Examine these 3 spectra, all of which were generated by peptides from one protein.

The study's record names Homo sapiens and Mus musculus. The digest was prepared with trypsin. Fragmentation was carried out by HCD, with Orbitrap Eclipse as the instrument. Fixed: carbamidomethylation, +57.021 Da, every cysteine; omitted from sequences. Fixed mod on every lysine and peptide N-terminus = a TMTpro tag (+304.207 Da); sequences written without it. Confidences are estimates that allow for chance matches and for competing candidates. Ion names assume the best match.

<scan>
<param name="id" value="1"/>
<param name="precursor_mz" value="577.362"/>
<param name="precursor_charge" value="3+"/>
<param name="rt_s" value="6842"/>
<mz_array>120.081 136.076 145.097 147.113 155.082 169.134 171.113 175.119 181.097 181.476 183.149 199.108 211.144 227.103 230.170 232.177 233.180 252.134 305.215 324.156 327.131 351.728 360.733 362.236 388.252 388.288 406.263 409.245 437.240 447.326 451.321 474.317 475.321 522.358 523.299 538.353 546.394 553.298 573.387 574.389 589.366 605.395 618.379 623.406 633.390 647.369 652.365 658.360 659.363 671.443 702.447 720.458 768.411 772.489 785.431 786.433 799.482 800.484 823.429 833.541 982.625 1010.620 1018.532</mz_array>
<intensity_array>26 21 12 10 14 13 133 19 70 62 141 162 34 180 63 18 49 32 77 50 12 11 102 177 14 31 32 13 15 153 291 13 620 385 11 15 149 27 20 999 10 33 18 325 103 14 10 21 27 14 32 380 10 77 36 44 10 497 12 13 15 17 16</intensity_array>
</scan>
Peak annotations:
y1 451.321
y2 522.358
y3 623.406
y4 720.458
y4(2+) 360.733
y5 833.541
b1 362.236
b2 475.321
b3 574.389
b4 671.443
b5 800.484
b7 1010.620
y3-18 605.395
y4-18 702.447
y4-18(2+) 351.728
a2 447.326
a3 546.394
a5 772.489
a7 982.625
internal PT-28 171.113
internal PT-18 181.097
internal PL-28 183.149
internal PT 199.108
internal PL 211.144
internal PE 227.103
internal PEP 324.156
internal PLPT 409.245
internal PEPL 437.240
intact tag 305.215
Proposed peptide: GLVPEPLPTAK (0.99)

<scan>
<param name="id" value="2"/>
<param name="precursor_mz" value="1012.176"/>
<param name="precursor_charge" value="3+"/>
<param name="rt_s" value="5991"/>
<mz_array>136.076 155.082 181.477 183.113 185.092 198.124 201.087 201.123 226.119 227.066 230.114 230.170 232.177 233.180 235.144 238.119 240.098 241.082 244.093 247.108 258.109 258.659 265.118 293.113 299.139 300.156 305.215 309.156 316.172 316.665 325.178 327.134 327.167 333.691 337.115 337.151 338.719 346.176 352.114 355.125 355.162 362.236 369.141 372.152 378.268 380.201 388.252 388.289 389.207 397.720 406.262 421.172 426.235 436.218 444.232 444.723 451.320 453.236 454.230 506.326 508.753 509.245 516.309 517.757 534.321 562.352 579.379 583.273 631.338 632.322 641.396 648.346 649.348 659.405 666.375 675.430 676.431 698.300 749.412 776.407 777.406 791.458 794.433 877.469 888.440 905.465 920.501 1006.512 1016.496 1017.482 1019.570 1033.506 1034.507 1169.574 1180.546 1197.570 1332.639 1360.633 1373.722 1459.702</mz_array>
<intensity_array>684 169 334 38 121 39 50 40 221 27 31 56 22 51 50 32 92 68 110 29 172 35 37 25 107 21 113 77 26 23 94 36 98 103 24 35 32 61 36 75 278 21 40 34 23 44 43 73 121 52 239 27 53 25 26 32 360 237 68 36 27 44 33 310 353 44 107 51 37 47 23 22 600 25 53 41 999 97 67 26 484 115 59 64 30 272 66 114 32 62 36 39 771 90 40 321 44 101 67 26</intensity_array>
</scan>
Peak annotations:
y1 451.320
y2 579.379
y3 676.431
y3(2+) 338.719
y4 791.458
y5 920.501
y6 1019.570
y10 1373.722
b1 406.262
b2 534.321
b3 649.348
b4 777.406
b5 905.465
b6 1034.507
b7 1197.570
b8 1360.633
b9 1459.702
y2-17 562.352
y3-17 659.405
b2-18 516.309
b3-18 631.338
b3-17 632.322
b5-17 888.440
b6-18 1016.496
b6-17 1017.482
b7-17 1180.546
a1 378.268
a2 506.326
a4 749.412
a5 877.469
a6 1006.512
a7 1169.574
a8 1332.639
internal PG 155.082
internal VT-18 183.113
internal PQ-28 198.124
internal AE 201.087
internal VT 201.123
internal PQ 226.119
internal QE-28 230.114
internal QE-18 240.098
internal QD 244.093
internal QE 258.109
internal EY-28 265.118
internal EY 293.113
internal YY-28 299.139
internal TTP 300.156
internal YY 327.134
internal TPGA 327.167
internal PGAE 355.162
internal QDQ 372.152
internal QEY 421.172
internal PGAEV 454.230
internal PGAEVE 583.273
imm(Y) 136.076
intact tag 305.215
Proposed peptide: TQDQQEYYVTTPGAEVEDPQK (0.99)

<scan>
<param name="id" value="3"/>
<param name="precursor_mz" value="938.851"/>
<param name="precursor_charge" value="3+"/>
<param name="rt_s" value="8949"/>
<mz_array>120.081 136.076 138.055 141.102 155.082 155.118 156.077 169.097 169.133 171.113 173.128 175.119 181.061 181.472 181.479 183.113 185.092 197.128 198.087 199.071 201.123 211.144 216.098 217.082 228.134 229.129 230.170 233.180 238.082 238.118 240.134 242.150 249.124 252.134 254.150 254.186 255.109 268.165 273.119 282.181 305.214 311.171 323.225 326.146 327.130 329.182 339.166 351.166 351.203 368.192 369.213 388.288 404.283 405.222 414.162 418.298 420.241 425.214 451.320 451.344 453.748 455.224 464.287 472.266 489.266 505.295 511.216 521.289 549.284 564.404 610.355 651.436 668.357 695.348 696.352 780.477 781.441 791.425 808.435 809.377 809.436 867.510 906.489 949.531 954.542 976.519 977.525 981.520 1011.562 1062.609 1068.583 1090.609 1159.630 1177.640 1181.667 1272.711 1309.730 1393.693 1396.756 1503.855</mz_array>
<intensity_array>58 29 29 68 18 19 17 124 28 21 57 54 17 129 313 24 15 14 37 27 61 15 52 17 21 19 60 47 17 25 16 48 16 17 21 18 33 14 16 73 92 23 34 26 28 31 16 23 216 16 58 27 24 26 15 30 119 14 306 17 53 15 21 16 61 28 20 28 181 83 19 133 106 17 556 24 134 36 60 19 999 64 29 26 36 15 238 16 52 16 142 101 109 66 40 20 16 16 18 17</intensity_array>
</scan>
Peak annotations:
y1 451.320
y2 564.404
y3 651.436
y4 780.477
y5 867.510
y6 954.542
y7 1011.562
y8 1068.583
y9 1181.667
y11 1309.730
y12 1396.756
b1 420.241
b2 549.284
b3 696.352
b4 809.436
b5 906.489
b6 977.525
b7 1090.609
b8 1177.640
b4-18 791.425
b8-18 1159.630
b9-18 1272.711
a2 521.289
a3 668.357
a4 781.441
a6 949.531
a7 1062.609
internal PA-28 141.102
internal PA 169.097
internal LG 171.113
internal LS-28 173.128
internal LS-18 183.113
internal QS-18 198.087
internal SE-18 199.071
internal LS 201.123
internal LP 211.144
internal QS 216.098
internal SE 217.082
internal LGG 228.134
internal LQ 242.150
internal QSG-18 255.109
internal QSG 273.119
internal LPA 282.181
internal SLQ-18 311.171
internal SLQ 329.182
internal PALS 369.213
internal PALSLQ 610.355
imm(F) 120.081
intact tag 305.214
Proposed peptide: DEFLPALSLQSGALGGSSESLK (0.99)

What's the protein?
Ankyrin-2 (Ank2, Q8C8R3, Mus musculus).